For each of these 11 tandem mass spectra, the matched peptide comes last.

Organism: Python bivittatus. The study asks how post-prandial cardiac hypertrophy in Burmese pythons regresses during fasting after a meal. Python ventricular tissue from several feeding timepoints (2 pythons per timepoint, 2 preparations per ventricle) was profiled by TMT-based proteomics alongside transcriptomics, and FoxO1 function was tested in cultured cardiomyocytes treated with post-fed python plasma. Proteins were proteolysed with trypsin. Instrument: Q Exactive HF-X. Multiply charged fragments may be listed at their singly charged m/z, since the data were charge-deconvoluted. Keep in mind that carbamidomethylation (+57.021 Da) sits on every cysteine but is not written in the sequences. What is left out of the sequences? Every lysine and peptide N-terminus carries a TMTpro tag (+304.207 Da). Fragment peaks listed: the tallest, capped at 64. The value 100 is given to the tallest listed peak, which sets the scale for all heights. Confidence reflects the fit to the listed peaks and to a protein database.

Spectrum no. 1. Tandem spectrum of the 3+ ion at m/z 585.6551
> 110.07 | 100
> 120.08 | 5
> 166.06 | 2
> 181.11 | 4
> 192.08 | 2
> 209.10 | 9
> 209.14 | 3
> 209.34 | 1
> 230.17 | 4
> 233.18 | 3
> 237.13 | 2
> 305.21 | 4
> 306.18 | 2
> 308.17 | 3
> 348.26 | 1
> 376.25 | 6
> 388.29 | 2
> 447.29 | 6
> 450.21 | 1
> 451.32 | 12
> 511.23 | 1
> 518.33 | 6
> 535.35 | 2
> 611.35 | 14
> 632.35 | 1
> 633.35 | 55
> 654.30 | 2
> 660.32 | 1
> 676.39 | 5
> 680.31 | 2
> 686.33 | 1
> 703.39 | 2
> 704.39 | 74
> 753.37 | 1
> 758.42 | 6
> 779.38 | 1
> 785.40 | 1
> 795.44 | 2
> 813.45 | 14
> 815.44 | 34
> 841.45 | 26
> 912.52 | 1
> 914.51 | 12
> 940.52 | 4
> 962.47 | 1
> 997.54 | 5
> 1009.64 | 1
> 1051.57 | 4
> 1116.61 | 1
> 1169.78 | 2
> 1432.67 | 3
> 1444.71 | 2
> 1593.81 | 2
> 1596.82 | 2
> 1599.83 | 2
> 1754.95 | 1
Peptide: AAADAHVGFCK
Reliability: 99%
Modified residues: only the fixed ones
Measured neutral mass: 1753.943 Da
Interpreted peaks:
- 110.07: immonium H
- 120.08: immonium F
- 181.11: AH-28 internal
- 209.10: AH internal
- 209.14: HV-28 internal
- 237.13: HV internal
- 305.21: intact tag
- 306.18: y(2)^2
- 308.17: AHV internal
- 348.26: a(1)
- 376.25: b(1)
- 447.29: b(2)
- 451.32: y(1)
- 518.33: b(3)
- 611.35: y(2)
- 633.35: b(4)
- 676.39: a(5)
- 704.39: b(5)
- 758.42: y(3)
- 813.45: a(6)
- 815.44: y(4)
- 841.45: b(6)
- 912.52: a(7)
- 914.51: y(5)
- 940.52: b(7)
- 997.54: b(8)
- 1051.57: y(6)
- 1754.95: prec

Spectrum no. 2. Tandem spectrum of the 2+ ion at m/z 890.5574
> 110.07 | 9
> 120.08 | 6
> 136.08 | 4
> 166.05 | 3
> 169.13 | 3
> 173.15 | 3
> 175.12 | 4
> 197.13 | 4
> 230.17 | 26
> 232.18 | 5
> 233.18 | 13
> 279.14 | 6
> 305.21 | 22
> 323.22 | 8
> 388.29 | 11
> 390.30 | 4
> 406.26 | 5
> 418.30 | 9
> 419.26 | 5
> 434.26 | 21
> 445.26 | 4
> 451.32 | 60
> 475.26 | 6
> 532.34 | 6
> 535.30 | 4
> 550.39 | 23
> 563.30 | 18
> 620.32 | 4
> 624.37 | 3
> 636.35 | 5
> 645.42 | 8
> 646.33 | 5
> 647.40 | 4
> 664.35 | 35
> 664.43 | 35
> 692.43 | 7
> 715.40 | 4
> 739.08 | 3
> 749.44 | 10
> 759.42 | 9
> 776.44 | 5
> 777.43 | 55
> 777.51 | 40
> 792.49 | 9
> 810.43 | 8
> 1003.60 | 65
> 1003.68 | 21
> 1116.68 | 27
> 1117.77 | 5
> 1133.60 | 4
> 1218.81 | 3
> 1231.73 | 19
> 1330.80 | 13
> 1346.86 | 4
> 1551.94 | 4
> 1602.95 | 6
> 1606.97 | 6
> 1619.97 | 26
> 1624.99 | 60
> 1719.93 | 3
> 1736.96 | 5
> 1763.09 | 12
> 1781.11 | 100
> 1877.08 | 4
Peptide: EETILILNVK
Reliability: 99%
Modified residues: only the fixed ones
Measured neutral mass: 1779.100 Da
Interpreted peaks:
- 305.21: intact tag
- 406.26: a(1)
- 434.26: b(1)
- 451.32: y(1)
- 535.30: a(2)
- 550.39: y(2)
- 563.30: b(2)
- 636.35: a(3)
- 646.33: b(3)-18
- 647.40: y(3)-17
- 664.35: b(3)
- 664.43: y(3)
- 749.44: a(4)
- 759.42: b(4)-18
- 777.43: b(4)
- 777.51: y(4)
- 1003.60: b(6)
- 1003.68: y(6)
- 1116.68: b(7)
- 1346.86: y(9)

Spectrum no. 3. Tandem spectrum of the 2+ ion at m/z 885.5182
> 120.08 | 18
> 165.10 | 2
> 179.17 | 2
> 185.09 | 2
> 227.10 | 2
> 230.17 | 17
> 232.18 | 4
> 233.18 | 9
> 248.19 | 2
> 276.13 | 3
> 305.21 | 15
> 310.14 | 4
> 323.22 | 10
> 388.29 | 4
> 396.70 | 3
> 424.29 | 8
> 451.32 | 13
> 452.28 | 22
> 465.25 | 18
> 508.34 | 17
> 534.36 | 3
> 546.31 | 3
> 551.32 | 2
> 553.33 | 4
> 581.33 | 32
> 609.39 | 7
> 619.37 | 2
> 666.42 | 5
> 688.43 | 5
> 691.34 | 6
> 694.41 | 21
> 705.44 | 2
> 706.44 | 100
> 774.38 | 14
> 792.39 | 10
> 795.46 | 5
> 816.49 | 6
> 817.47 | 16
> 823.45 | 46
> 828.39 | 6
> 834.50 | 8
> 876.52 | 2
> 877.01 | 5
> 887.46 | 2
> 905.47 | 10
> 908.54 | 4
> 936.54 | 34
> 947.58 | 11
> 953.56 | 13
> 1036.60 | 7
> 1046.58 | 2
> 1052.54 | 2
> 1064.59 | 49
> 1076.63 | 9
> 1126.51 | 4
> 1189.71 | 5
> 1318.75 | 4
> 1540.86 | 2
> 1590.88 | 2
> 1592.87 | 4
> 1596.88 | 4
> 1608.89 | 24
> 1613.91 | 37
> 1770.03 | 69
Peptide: FEIELQPTGK
Reliability: 99%
Modified residues: only the fixed ones
Measured neutral mass: 1769.022 Da
Interpreted peaks:
- 120.08: immonium F
- 305.21: intact tag
- 424.29: a(1)
- 451.32: y(1)
- 452.28: b(1)
- 508.34: y(2)
- 553.33: a(2)
- 581.33: b(2)
- 609.39: y(3)
- 666.42: a(3)
- 688.43: y(4)-18
- 694.41: b(3)
- 706.44: y(4)
- 795.46: a(4)
- 816.49: y(5)-18
- 817.47: y(5)-17
- 823.45: b(4)
- 834.50: y(5)
- 876.52: prec-18^2
- 877.01: prec-17^2
- 908.54: a(5)
- 936.54: b(5)
- 947.58: y(6)
- 1036.60: a(6)
- 1046.58: b(6)-18
- 1064.59: b(6)
- 1076.63: y(7)
- 1189.71: y(8)
- 1318.75: y(9)
- 1770.03: prec

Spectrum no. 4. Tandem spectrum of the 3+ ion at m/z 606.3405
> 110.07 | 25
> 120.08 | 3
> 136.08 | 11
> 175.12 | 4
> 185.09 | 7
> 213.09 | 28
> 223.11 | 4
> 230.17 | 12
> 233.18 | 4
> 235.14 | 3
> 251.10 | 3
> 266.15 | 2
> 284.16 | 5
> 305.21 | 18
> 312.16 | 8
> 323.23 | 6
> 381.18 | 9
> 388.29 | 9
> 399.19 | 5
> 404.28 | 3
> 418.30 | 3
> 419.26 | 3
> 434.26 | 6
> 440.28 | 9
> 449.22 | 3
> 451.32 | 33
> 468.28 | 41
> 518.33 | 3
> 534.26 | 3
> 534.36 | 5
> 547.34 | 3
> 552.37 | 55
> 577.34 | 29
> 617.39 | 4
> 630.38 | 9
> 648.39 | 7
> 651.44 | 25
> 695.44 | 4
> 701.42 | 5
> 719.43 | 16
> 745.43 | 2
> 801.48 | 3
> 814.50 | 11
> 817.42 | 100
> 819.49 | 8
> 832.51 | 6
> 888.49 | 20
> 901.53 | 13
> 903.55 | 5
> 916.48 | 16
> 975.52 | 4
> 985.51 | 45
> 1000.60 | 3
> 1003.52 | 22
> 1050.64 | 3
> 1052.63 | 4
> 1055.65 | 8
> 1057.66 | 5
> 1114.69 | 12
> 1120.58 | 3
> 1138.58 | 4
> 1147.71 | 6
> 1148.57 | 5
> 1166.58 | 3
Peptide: YHPDVSYVTK
Reliability: 99%
Modified residues: only the fixed ones
Measured neutral mass: 1816.000 Da
Interpreted peaks:
- 110.07: immonium H
- 136.08: immonium Y
- 185.09: PD-28 internal
- 213.09: PD internal
- 223.11: SY-28 internal
- 251.10: SY internal
- 305.21: intact tag
- 312.16: PDV internal
- 399.19: PDVS internal
- 440.28: a(1)
- 449.22: HPDV internal
- 451.32: y(1)
- 468.28: b(1)
- 534.36: y(2)-18
- 552.37: y(2)
- 577.34: a(2)
- 651.44: y(3)
- 814.50: y(4)
- 817.42: b(4)
- 888.49: a(5)
- 901.53: y(5)
- 916.48: b(5)
- 975.52: a(6)
- 985.51: b(6)-18
- 1000.60: y(6)
- 1003.52: b(6)
- 1138.58: a(7)
- 1148.57: b(7)-18
- 1166.58: b(7)

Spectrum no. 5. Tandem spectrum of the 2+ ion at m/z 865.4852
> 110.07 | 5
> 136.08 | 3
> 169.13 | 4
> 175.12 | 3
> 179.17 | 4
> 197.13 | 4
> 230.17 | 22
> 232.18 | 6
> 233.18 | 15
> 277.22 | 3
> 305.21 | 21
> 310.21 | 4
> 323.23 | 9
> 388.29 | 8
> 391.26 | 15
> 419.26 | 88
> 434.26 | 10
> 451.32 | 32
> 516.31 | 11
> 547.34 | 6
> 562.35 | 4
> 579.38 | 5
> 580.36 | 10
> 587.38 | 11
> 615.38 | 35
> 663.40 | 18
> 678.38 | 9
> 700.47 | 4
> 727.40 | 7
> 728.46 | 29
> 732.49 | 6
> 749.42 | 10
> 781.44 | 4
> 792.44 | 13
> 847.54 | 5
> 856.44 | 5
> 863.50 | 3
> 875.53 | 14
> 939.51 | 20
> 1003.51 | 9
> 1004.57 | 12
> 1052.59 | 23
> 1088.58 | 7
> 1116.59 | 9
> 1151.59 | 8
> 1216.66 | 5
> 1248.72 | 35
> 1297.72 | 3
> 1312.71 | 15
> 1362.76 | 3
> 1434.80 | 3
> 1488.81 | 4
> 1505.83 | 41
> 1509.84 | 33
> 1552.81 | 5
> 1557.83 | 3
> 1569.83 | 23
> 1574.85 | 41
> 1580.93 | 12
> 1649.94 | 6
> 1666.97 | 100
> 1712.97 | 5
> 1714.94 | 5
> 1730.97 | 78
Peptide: ELMALSSDQK
Reliability: 90%
Modified residues: only the fixed ones
Measured neutral mass: 1728.956 Da
Interpreted peaks:
- 305.21: intact tag
- 434.26: b(1)
- 451.32: y(1)
- 547.34: b(2)
- 562.35: y(2)-17
- 579.38: y(2)
- 678.38: b(3)
- 749.42: b(4)
- 781.44: y(4)
- 1052.59: y(7)
- 1151.59: b(8)

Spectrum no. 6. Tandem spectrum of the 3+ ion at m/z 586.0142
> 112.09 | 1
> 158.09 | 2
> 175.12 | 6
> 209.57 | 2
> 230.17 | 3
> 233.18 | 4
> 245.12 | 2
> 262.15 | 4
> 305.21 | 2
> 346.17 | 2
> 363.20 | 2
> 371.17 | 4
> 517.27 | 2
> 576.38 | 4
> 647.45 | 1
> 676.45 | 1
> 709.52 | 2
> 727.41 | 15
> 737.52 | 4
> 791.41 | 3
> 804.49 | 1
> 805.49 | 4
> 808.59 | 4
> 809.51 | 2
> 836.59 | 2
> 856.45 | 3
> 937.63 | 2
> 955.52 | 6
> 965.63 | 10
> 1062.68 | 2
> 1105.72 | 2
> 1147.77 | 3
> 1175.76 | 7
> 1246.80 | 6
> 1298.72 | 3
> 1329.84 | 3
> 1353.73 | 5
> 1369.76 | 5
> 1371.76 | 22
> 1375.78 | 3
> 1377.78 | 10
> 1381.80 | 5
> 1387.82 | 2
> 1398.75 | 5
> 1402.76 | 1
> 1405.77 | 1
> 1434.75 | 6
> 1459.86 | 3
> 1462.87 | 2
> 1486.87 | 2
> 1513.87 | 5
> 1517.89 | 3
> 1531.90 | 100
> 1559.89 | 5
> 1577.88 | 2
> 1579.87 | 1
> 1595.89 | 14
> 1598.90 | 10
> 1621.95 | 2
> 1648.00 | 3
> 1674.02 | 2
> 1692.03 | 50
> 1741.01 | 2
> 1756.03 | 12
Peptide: KVEPLAM(ox)TSR
Reliability: 90%
Modified residues: oxidation on M7
Measured neutral mass: 1755.021 Da
Interpreted peaks:
- 112.09: immonium R-17
- 158.09: y(1)-17
- 175.12: y(1)
- 245.12: y(2)-17
- 262.15: y(2)
- 305.21: intact tag
- 346.17: y(3)-17
- 363.20: y(3)
- 517.27: y(5)-64
- 709.52: a(1)
- 727.41: y(7)-64
- 737.52: b(1)
- 791.41: y(7)
- 808.59: a(2)
- 836.59: b(2)
- 856.45: y(8)-64
- 937.63: a(3)
- 955.52: y(9)-64
- 965.63: b(3)
- 1062.68: b(4)
- 1147.77: a(5)
- 1175.76: b(5)
- 1246.80: b(6)
- 1329.84: b(7)-64
- 1756.03: prec

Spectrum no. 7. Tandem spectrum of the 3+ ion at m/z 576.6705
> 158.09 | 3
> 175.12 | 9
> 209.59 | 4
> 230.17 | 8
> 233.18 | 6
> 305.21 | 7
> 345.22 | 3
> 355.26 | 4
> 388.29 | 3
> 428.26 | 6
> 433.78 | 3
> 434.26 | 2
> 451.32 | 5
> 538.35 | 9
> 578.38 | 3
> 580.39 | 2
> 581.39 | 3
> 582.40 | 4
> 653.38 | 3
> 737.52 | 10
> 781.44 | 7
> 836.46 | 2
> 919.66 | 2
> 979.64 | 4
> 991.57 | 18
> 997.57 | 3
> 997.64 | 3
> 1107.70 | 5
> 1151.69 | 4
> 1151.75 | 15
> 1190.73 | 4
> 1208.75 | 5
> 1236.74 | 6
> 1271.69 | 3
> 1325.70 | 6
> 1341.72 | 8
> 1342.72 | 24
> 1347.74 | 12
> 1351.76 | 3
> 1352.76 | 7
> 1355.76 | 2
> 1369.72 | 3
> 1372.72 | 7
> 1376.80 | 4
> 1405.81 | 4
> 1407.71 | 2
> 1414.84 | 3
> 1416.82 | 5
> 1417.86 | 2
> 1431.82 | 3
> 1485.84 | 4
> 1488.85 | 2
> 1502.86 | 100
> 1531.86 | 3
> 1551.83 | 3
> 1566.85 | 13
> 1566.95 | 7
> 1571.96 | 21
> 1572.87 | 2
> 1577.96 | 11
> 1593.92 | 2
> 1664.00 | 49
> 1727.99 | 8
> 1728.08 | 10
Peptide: EKLQEM(ox)GLR
Reliability: 90%
Modified residues: oxidation on M6
Measured neutral mass: 1726.990 Da
Interpreted peaks:
- 158.09: y(1)-17
- 175.12: y(1)
- 305.21: intact tag
- 345.22: y(3)
- 428.26: y(4)-64
- 433.78: b(2)^2
- 434.26: b(1)
- 979.64: b(3)
- 1107.70: b(4)
- 1208.75: a(5)
- 1236.74: b(5)
- 1376.80: b(7)-64
- 1727.99: prec

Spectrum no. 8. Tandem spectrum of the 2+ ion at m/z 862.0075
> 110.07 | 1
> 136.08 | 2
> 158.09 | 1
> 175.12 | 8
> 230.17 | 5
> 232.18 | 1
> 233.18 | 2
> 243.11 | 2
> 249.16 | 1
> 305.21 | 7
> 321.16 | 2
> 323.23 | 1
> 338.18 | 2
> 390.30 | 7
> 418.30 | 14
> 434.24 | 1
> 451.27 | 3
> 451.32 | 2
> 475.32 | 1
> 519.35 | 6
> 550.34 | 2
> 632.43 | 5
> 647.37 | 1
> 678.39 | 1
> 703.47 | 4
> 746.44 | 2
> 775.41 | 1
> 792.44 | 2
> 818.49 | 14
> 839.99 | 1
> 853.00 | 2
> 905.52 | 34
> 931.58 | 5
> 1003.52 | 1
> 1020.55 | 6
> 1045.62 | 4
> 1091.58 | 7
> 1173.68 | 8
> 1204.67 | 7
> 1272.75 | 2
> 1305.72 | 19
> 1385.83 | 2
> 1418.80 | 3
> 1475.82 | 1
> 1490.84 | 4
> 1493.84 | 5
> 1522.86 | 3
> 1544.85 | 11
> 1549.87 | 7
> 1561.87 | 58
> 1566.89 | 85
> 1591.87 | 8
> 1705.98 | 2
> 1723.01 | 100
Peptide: LTLADLNQVLYR
Reliability: 99%
Modified residues: only the fixed ones
Measured neutral mass: 1722.000 Da
Interpreted peaks:
- 136.08: immonium Y
- 158.09: y(1)-17
- 175.12: y(1)
- 305.21: intact tag
- 321.16: y(2)-17
- 338.18: y(2)
- 390.30: a(1)
- 418.30: b(1)
- 434.24: y(3)-17
- 451.27: y(3)
- 519.35: b(2)
- 550.34: y(4)
- 632.43: b(3)
- 678.39: y(5)
- 703.47: b(4)
- 775.41: y(6)-17
- 792.44: y(6)
- 818.49: b(5)
- 853.00: prec-18^2
- 905.52: y(7)
- 931.58: b(6)
- 1003.52: y(8)-17
- 1020.55: y(8)
- 1045.62: b(7)
- 1091.58: y(9)
- 1173.68: b(8)
- 1204.67: y(10)
- 1272.75: b(9)
- 1305.72: y(11)
- 1385.83: b(10)
- 1723.01: prec

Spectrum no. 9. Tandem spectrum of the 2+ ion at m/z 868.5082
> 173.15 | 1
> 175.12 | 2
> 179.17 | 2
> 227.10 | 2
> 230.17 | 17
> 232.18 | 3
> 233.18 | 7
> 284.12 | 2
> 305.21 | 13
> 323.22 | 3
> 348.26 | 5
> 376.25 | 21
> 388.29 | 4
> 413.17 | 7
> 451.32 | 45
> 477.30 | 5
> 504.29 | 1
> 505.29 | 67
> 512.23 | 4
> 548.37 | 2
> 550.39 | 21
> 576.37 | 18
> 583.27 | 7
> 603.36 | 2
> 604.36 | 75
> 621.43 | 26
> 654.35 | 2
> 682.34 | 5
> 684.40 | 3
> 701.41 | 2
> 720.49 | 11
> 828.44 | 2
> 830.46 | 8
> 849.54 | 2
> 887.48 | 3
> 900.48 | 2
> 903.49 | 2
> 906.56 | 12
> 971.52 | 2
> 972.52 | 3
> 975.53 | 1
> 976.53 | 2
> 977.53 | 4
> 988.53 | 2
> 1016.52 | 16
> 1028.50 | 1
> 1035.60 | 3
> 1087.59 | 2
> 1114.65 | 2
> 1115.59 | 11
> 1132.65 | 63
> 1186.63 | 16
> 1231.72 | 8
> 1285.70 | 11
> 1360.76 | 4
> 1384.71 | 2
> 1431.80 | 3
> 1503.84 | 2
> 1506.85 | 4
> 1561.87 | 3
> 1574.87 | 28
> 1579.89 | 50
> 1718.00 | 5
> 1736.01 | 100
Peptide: AEVPEGEVAVK
Reliability: 99%
Modified residues: only the fixed ones
Measured neutral mass: 1735.002 Da
Interpreted peaks:
- 227.10: PE internal
- 284.12: PEG internal
- 305.21: intact tag
- 348.26: a(1)
- 376.25: b(1)
- 413.17: PEGE internal
- 451.32: y(1)
- 477.30: a(2)
- 505.29: b(2)
- 512.23: PEGEV internal
- 550.39: y(2)
- 576.37: a(3)
- 583.27: PEGEVA internal
- 604.36: b(3)
- 621.43: y(3)
- 701.41: b(4)
- 720.49: y(4)
- 830.46: b(5)
- 849.54: y(5)
- 887.48: b(6)
- 906.56: y(6)
- 988.53: a(7)
- 1016.52: b(7)
- 1035.60: y(7)
- 1087.59: a(8)
- 1114.65: y(8)-18
- 1115.59: b(8)
- 1132.65: y(8)
- 1186.63: b(9)
- 1231.72: y(9)
- 1285.70: b(10)
- 1360.76: y(10)
- 1736.01: prec

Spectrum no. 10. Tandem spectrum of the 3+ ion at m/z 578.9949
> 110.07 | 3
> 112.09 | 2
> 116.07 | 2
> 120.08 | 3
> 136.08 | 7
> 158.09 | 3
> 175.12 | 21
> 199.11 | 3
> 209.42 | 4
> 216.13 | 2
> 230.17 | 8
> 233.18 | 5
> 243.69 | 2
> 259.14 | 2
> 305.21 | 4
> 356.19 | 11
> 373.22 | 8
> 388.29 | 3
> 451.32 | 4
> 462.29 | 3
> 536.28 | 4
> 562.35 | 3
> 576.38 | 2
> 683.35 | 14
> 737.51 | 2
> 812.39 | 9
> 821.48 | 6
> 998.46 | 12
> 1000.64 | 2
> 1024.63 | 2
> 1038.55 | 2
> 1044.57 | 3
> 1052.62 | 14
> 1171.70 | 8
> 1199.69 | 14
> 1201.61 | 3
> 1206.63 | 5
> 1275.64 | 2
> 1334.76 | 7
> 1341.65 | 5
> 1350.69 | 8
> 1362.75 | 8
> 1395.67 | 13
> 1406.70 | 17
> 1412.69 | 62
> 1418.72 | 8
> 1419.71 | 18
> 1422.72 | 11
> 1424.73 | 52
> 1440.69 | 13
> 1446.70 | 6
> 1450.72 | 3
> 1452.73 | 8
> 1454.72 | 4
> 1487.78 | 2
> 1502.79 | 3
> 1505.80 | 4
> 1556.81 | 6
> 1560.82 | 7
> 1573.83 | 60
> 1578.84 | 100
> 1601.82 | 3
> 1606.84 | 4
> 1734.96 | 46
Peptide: KGEEFYPTR
Reliability: 99%
Modified residues: only the fixed ones
Measured neutral mass: 1733.963 Da
Interpreted peaks:
- 112.09: immonium R-17
- 120.08: immonium F
- 136.08: immonium Y
- 158.09: y(1)-17
- 175.12: y(1)
- 259.14: y(2)-17
- 305.21: intact tag
- 356.19: y(3)-17
- 373.22: y(3)
- 462.29: b(3)^2
- 536.28: y(4)
- 683.35: y(5)
- 737.51: b(1)
- 812.39: y(6)
- 998.46: y(8)
- 1024.63: a(4)
- 1052.62: b(4)
- 1171.70: a(5)
- 1199.69: b(5)
- 1334.76: a(6)
- 1362.75: b(6)
- 1734.96: prec

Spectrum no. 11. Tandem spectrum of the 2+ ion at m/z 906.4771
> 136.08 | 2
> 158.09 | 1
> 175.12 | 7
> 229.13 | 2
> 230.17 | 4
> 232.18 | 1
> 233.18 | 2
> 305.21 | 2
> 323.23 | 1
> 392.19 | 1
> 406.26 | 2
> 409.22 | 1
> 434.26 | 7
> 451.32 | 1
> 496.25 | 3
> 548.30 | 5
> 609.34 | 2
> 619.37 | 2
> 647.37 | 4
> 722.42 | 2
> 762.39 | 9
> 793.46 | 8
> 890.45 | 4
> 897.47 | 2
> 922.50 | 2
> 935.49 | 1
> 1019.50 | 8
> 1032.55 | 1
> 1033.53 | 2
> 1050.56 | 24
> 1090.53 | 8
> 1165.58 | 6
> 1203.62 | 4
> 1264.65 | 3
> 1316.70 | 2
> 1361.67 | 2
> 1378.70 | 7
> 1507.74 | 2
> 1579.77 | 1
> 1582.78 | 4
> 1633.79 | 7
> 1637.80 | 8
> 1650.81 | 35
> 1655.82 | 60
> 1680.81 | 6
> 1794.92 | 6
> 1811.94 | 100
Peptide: ENVDQEALLSYAR
Reliability: 99%
Modified residues: only the fixed ones
Measured neutral mass: 1810.940 Da
Interpreted peaks:
- 136.08: immonium Y
- 158.09: y(1)-17
- 175.12: y(1)
- 229.13: y(2)-17
- 305.21: intact tag
- 392.19: y(3)-17
- 406.26: a(1)
- 409.22: y(3)
- 434.26: b(1)
- 496.25: y(4)
- 548.30: b(2)
- 609.34: y(5)
- 619.37: a(3)
- 647.37: b(3)
- 722.42: y(6)
- 762.39: b(4)
- 793.46: y(7)
- 890.45: b(5)
- 897.47: prec-18^2
- 922.50: y(8)
- 1019.50: b(6)
- 1032.55: y(9)-18
- 1033.53: y(9)-17
- 1050.56: y(9)
- 1090.53: b(7)
- 1165.58: y(10)
- 1203.62: b(8)
- 1264.65: y(11)
- 1316.70: b(9)
- 1361.67: y(12)-17
- 1378.70: y(12)
- 1811.94: prec